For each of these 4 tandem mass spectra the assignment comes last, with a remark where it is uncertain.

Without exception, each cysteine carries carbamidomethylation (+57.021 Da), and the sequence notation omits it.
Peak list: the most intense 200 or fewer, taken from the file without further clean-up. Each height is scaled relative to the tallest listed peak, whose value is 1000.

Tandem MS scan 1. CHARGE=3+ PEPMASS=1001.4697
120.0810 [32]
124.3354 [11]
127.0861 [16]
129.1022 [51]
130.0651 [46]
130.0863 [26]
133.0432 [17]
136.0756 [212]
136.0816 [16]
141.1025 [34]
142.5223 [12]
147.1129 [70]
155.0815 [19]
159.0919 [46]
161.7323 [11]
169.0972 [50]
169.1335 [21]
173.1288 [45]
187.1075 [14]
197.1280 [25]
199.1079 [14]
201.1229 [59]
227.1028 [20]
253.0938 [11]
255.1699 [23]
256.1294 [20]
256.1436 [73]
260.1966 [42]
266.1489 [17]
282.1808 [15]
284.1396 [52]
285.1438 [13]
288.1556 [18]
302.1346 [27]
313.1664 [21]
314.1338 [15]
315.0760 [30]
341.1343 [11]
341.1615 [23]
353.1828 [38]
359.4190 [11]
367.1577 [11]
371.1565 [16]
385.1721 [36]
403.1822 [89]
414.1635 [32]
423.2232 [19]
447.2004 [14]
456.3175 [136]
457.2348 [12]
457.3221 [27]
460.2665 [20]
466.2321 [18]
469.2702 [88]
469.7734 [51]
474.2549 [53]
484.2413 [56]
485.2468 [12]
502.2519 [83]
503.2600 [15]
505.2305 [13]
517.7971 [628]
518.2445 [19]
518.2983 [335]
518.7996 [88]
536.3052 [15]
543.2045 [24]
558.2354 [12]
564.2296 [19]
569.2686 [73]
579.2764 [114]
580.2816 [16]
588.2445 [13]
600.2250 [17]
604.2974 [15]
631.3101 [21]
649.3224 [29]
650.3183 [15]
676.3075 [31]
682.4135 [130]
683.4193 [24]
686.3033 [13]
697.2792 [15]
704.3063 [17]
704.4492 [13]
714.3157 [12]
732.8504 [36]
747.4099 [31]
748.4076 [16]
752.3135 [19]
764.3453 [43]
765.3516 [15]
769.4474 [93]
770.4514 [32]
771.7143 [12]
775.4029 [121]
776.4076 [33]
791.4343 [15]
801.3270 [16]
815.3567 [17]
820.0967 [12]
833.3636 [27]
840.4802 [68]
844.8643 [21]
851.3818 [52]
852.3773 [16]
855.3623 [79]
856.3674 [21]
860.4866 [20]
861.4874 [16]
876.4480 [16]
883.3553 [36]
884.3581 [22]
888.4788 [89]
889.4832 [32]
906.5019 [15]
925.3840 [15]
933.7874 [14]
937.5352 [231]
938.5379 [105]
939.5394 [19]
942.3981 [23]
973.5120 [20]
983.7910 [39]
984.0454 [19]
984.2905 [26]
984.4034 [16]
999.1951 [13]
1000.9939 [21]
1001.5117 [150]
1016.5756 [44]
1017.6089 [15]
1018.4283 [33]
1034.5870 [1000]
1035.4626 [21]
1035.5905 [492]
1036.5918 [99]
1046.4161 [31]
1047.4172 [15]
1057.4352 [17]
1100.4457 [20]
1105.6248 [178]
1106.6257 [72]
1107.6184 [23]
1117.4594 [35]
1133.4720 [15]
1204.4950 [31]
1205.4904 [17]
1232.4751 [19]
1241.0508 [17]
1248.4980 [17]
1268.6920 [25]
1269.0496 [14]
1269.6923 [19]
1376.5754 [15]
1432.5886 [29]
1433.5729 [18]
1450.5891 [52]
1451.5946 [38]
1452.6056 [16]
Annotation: 147.1129 y1 +K | 260.1966 y2 +I | 456.3175 y4 +PV | 682.4135 y6 +PE | 769.4474 y7 +S | 840.4802 y8 +A | 937.5352 y9 +P | 469.2702 y9 2+ | 1034.5870 y10 +P | 517.7971 y10 2+ | 1105.6248 y11 +A | 1268.6920 y12 +Y | 201.1229 b2 +SL | 288.1556 b3 +S | 403.1822 b4 +D | 502.2519 b5 +V | 649.3224 b6 +F | 764.3453 b7 +D | 851.3818 b8 +S | 1035.4626 b10 +PS | 1450.5891 b14 | 129.1022 y1-H2O | 130.0863 y1-NH3 | 460.2665 y9-H2O 2+ | 1016.5756 y10-H2O | 385.1721 b4-H2O | 484.2413 b5-H2O | 631.3101 b6-H2O | 833.3636 b8-H2O | 1432.5886 b14-H2O | 1433.5729 b14-NH3 | 173.1288 a2 | 474.2549 a5 | 127.0861 internal-GP-CO | 141.1025 internal-AP-CO | 155.0815 internal-GP | 169.0972 internal-AP | 169.1335 internal-PV-CO | 197.1280 internal-PV | 199.1079 internal-PE-CO | 227.1028 internal-PE | 256.1294 internal-PAS | 256.1436 internal-PW-CO | 266.1489 internal-APP | 284.1396 internal-PW | 302.1346 internal-SDV | 314.1338 internal-SPE | 341.1615 internal-GPW | 353.1828 internal-PPAS | 414.1635 internal-PSND | 423.2232 internal-PEPV | 447.2004 internal-PWY | 536.3052 internal-PEPVI | 543.2045 internal-PSNDE | 579.2764 internal-PPASPE | 600.2250 internal-PSNDEG | 120.0810 imm(F) | 136.0756 imm(Y) | 159.0919 imm(W) | 285.1438 internal-PW isotope | 457.3221 y4 isotope | 469.7734 y9 2+ isotope | 485.2468 b5-H2O isotope | 503.2600 b5 isotope | 518.2983 y10 2+ isotope | 518.7996 y10 2+ 2nd isotope | 580.2816 internal-PPASPE isotope | 683.4193 y6 isotope | 765.3516 b7 isotope | 770.4514 y7 isotope | 938.5379 y9 isotope | 939.5394 y9 2nd isotope | 1035.5905 y10 isotope | 1036.5918 y10 2nd isotope | 1106.6257 y11 isotope | 1269.6923 y12 isotope | 1451.5946 b14 isotope | 1452.6056 b14 2nd isotope
Sequence: SLSDVFDSPSNDEGPWYAPPASPEPVIK as its M+1 isotope
Match confidence: 50%
Not ruled out: SLSDVFDSPSN(deam)DEGPWYAPPASPEPVIK [35%]
The extra dalton could be deamidation or an isotope peak.
Source protein: Trithorax group protein osa (LOC113499557, A0A7E5W5B5)

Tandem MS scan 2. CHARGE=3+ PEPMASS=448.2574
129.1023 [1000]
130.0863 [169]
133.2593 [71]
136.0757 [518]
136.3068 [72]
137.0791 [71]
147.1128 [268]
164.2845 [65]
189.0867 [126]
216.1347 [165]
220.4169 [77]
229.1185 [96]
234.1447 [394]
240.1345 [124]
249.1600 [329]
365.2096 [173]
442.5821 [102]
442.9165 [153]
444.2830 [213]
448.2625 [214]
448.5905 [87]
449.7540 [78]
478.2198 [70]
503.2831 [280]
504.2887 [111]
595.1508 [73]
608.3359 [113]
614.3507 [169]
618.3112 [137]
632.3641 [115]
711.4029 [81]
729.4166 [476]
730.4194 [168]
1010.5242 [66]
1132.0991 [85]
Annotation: 147.1128 y1 +K | 234.1447 y2 +S | 444.2830 y4 +PI | 632.3641 y6 +ST | 729.4166 y7 +P | 365.2096 y7 2+ | 614.3507 b5 | 711.4029 b6 +P | 129.1023 y1-H2O | 130.0863 y1-NH3 | 216.1347 y2-H2O | 442.5821 precursor-NH3 3+ | 189.0867 internal-ST | 229.1185 internal-LD | 442.9165 precursor-NH3 3+ isotope | 730.4194 y7 isotope
Sequence: KLDEKPSTPISK
Match confidence: 90%
Not ruled out: -
Mods: none
Elemental formula: C59H103N15O20
Source protein: LOW QUALITY PROTEIN: protein groucho-like (LOC113503535, A0A7E5WLZ3)

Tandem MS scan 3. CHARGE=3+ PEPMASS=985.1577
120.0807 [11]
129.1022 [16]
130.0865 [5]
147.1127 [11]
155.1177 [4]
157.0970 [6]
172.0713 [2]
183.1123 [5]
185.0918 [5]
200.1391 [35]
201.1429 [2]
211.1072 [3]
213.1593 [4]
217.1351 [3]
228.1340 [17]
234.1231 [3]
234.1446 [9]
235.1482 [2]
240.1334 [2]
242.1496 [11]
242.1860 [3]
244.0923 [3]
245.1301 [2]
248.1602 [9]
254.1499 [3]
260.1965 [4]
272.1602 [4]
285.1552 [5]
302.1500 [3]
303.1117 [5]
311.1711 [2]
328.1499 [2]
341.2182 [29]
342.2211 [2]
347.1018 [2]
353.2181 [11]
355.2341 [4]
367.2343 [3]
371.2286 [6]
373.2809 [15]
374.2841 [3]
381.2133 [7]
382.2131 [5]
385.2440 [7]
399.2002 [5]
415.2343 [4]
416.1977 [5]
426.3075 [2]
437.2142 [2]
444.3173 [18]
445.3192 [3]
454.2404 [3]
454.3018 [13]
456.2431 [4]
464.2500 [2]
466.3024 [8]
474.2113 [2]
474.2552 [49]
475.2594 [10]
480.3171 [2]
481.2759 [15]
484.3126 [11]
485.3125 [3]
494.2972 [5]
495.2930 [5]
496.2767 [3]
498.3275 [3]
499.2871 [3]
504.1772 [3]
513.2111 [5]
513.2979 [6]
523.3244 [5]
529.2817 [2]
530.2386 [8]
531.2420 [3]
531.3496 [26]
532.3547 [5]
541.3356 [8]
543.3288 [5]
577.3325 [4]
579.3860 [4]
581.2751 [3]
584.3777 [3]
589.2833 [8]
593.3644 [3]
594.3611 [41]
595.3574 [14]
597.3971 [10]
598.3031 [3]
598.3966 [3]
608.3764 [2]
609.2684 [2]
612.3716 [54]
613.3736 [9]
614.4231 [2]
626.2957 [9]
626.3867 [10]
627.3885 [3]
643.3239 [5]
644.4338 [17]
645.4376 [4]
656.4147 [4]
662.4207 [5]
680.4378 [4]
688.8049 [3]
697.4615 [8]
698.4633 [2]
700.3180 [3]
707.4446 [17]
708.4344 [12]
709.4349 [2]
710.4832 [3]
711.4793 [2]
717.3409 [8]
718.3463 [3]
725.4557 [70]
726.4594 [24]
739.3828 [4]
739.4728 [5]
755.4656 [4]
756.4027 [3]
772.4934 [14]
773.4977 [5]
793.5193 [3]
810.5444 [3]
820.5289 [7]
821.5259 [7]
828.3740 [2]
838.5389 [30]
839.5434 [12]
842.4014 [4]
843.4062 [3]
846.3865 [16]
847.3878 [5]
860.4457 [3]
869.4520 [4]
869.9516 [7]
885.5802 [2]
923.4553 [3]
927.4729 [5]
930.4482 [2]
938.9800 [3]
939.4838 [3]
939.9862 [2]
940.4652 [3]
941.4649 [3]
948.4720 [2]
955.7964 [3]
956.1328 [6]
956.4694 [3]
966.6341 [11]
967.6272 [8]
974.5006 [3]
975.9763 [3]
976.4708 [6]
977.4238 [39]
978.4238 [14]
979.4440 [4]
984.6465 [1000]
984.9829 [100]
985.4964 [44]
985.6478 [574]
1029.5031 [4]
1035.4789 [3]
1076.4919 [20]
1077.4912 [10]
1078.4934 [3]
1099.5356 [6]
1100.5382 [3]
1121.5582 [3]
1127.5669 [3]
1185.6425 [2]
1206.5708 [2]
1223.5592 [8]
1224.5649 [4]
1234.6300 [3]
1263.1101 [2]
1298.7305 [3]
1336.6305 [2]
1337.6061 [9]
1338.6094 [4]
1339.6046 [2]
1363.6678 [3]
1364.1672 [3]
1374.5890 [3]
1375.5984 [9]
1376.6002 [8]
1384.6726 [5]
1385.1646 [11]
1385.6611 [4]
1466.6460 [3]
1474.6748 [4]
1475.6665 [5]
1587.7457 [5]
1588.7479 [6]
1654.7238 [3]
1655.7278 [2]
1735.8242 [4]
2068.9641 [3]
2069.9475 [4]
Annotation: 147.1127 y1 +K | 248.1602 y2 +T | 474.2552 y4 +PE | 589.2833 y5 +D | 717.3409 y6 +Q | 846.3865 y7 +E | 977.4238 y8 +M | 1076.4919 y9 +V | 1223.5592 y10 +F | 1337.6061 y11 +N | 1466.6460 y12 +E | 1654.7238 y14 +ST | 2068.9641 y18 | 228.1340 b2 +NL | 285.1552 b3 +G | 399.2002 b4 +N | 530.2386 b5 +M | 643.3239 b6 +I | 756.4027 b7 +L | 1185.6425 b11 | 1298.7305 b12 +L | 938.9800 b17 2+ | 129.1022 y1-H2O | 130.0865 y1-NH3 | 456.2431 y4-H2O | 700.3180 y6-NH3 | 828.3740 y7-H2O | 211.1072 b2-NH3 | 513.2111 b5-NH3 | 626.2957 b6-NH3 | 739.3828 b7-NH3 | 200.1391 a2 | 302.1500 internal-PFG | 303.1117 internal-GNM | 328.1499 internal-PET | 415.2343 internal-PFGL | 416.1977 internal-LGNM | 504.1772 internal-MEQD | 120.0807 imm(F) | 201.1429 a2 isotope | 475.2594 y4 isotope | 531.2420 b5 isotope | 718.3463 y6 isotope | 847.3878 y7 isotope | 939.4838 b17 2+ isotope | 939.9862 b17 2+ 2nd isotope | 978.4238 y8 isotope | 1077.4912 y9 isotope | 1078.4934 y9 2nd isotope | 1224.5649 y10 isotope | 1338.6094 y11 isotope | 1339.6046 y11 2nd isotope | 1655.7278 y14 isotope
Sequence: NLGNMILKPFGLSTENFVMEQDPETK as its M+1 isotope
Match confidence: 99%
Not ruled out: -
Mods: none
Elemental formula: C130H206N32O42S2

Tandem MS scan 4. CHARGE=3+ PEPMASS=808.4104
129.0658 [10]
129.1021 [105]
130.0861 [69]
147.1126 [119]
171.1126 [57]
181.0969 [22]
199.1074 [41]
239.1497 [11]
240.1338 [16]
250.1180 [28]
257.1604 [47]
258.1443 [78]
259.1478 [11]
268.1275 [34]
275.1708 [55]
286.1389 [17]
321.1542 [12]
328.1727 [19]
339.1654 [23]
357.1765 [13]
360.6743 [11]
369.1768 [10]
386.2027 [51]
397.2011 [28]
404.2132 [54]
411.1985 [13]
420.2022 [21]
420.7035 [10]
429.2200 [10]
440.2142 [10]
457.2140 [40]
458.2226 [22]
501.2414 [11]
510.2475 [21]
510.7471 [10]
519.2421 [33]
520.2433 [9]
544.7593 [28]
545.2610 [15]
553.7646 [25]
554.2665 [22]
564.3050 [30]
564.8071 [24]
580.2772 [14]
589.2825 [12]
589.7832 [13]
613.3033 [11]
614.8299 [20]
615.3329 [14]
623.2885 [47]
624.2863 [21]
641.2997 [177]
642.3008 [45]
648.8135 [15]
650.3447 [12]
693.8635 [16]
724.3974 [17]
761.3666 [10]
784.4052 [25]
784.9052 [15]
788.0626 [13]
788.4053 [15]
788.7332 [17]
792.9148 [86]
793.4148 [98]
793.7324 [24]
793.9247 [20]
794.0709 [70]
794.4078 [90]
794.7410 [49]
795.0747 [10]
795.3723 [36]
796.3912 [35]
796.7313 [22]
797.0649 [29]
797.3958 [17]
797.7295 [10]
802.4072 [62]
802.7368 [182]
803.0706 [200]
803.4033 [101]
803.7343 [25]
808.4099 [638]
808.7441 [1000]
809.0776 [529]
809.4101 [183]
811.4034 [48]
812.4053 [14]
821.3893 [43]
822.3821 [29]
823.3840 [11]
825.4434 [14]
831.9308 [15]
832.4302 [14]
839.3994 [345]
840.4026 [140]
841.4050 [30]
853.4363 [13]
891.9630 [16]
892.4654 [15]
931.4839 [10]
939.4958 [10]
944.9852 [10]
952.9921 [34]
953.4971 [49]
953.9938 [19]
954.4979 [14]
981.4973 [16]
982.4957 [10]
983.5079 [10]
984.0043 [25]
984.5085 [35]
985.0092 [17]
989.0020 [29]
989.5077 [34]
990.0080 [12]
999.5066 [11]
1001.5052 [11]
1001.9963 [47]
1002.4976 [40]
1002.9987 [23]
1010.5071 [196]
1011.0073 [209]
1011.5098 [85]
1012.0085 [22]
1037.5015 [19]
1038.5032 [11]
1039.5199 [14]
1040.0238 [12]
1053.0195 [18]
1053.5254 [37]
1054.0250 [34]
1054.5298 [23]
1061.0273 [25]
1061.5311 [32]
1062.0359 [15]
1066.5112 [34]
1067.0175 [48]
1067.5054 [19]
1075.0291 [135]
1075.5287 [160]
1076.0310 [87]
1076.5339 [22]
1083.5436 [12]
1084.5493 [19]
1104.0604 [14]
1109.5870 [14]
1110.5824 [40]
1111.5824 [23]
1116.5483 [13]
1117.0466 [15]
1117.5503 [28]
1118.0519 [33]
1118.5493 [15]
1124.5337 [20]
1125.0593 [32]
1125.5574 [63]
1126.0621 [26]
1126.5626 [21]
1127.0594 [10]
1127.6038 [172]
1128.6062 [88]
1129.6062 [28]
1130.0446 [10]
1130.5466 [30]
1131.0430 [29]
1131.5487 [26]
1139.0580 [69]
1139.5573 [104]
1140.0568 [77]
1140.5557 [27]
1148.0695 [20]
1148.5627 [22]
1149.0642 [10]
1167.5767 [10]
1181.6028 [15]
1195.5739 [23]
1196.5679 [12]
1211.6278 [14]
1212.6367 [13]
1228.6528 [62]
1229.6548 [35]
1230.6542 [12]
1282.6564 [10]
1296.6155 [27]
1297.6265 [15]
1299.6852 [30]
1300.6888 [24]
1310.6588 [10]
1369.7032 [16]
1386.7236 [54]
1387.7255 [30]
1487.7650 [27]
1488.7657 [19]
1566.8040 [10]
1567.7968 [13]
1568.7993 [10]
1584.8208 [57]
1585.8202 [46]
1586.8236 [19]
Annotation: 147.1126 y1 +K | 275.1708 y2 +Q | 404.2132 y3 +E | 519.2421 y4 +D | 761.3666 y6 +LE | 1127.6038 y9 +PLR | 564.3050 y9 2+ | 1228.6528 y10 +T | 614.8299 y10 2+ | 1299.6852 y11 +A | 650.3447 y11 2+ | 1386.7236 y12 +S | 693.8635 y12 2+ | 1487.7650 y13 +T | 1584.8208 y14 +P | 792.9148 y14 2+ | 891.9630 y16 2+ +PT | 984.0043 y18 2+ +PS | 328.1727 b3 +(carb)-GAR | 457.2140 b4 +E | 641.2997 b6 +PS | 321.1542 b6 2+ | 839.3994 b8 +PT | 420.2022 b8 2+ | 1037.5015 b10 +PT | 1124.5337 b11 +S | 1195.5739 b12 +A | 1296.6155 b13 +T | 648.8135 b13 2+ | 831.9308 b16 2+ +PLR | 952.9921 b18 2+ +LE | 1010.5071 b19 2+ +D | 1075.0291 b20 2+ +E | 1139.0580 b21 2+ +Q | 129.1021 y1-H2O | 130.0861 y1-NH3 | 257.1604 y2-H2O | 258.1443 y2-NH3 | 386.2027 y3-H2O | 1109.5870 y9-H2O | 1110.5824 y9-NH3 | 1211.6278 y10-NH3 | 1282.6564 y11-NH3 | 1369.7032 y12-NH3 | 1566.8040 y14-H2O | 1567.7968 y14-NH3 | 784.4052 y14-NH3 2+ | 1039.5199 y19-H2O 2+ | 623.2885 b6-H2O | 360.6743 b7-H2O 2+ | 821.3893 b8-H2O | 411.1985 b8-H2O 2+ | 510.2475 b10-H2O 2+ | 553.7646 b11-H2O 2+ | 589.2825 b12-H2O 2+ | 1001.5052 b19-H2O 2+ | 1001.9963 b19-NH3 2+ | 1066.5112 b20-NH3 2+ | 1130.0446 b21-H2O 2+ | 1130.5466 b21-NH3 2+ | 429.2200 a4 | 613.3033 a6 | 811.4034 a8 | 1167.5767 a12 | 802.4072 precursor-H2O 3+ | 802.7368 precursor-NH3 3+ | 808.4099 precursor 3+ | 171.1126 internal-PT-CO | 181.0969 internal-PT-H2O | 199.1074 internal-PT | 268.1275 internal-SPT-H2O | 286.1389 internal-SPT | 357.1765 internal-PTSA | 458.2226 internal-PTSAT | 724.3974 internal-PLRLED | 259.1478 y2-NH3 isotope | 420.7035 b8 2+ isotope | 510.7471 b10-H2O 2+ isotope | 520.2433 y4 isotope | 554.2665 b11-H2O 2+ isotope | 564.8071 y9 2+ isotope | 589.7832 b12-H2O 2+ isotope | 615.3329 y10 2+ isotope | 624.2863 b6-H2O isotope | 642.3008 b6 isotope | 784.9052 y14-NH3 2+ isotope | 793.4148 y14 2+ isotope | 803.0706 precursor-NH3 3+ isotope | 803.4033 precursor-NH3 3+ 2nd isotope | 803.7343 precursor-NH3 3+ 3rd isotope | 808.7441 precursor 3+ isotope | 809.0776 precursor 3+ 2nd isotope | 809.4101 precursor 3+ 3rd isotope | 812.4053 a8 isotope | 832.4302 b16 2+ isotope | 840.4026 b8 isotope | 841.4050 b8 2nd isotope | 892.4654 y16 2+ isotope | 953.4971 b18 2+ isotope | 953.9938 b18 2+ 2nd isotope | 954.4979 b18 2+ 3rd isotope | 984.5085 y18 2+ isotope | 985.0092 y18 2+ 2nd isotope | 1002.4976 b19-NH3 2+ isotope | 1002.9987 b19-NH3 2+ 2nd isotope | 1011.0073 b19 2+ isotope | 1011.5098 b19 2+ 2nd isotope | 1012.0085 b19 2+ 3rd isotope | 1038.5032 b10 isotope | 1040.0238 y19-H2O 2+ isotope | 1067.0175 b20-NH3 2+ isotope | 1075.5287 b20 2+ isotope | 1076.0310 b20 2+ 2nd isotope | 1076.5339 b20 2+ 3rd isotope | 1111.5824 y9-NH3 isotope | 1128.6062 y9 isotope | 1129.6062 y9 2nd isotope | 1131.0430 b21-NH3 2+ isotope | 1131.5487 b21-NH3 2+ 2nd isotope | 1139.5573 b21 2+ isotope | 1140.0568 b21 2+ 2nd isotope | 1140.5557 b21 2+ 3rd isotope | 1196.5679 b12 isotope | 1212.6367 y10-NH3 isotope | 1229.6548 y10 isotope | 1230.6542 y10 2nd isotope | 1297.6265 b13 isotope | 1300.6888 y11 isotope | 1387.7255 y12 isotope | 1488.7657 y13 isotope | 1568.7993 y14-NH3 isotope | 1585.8202 y14 isotope | 1586.8236 y14 2nd isotope
Sequence: (carb)-GAREPSPTPTSATPLRLEDEQK
Match confidence: 85%
Not ruled out: something unlisted [15%]
Mods: carbamylation on the N-terminus
Elemental formula: C101H167N31O38
Source protein: Ankyrin repeat domain-containing protein 17 isoform X1 (LOC113496677, A0A7E5VUF2)

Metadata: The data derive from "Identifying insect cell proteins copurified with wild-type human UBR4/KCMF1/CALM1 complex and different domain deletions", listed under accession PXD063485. The sample was obtained from Trichoplusia ni. The proteins were cleaved with trypsin. MS instrument: Orbitrap Exploris 480 | fragmentation: HCD.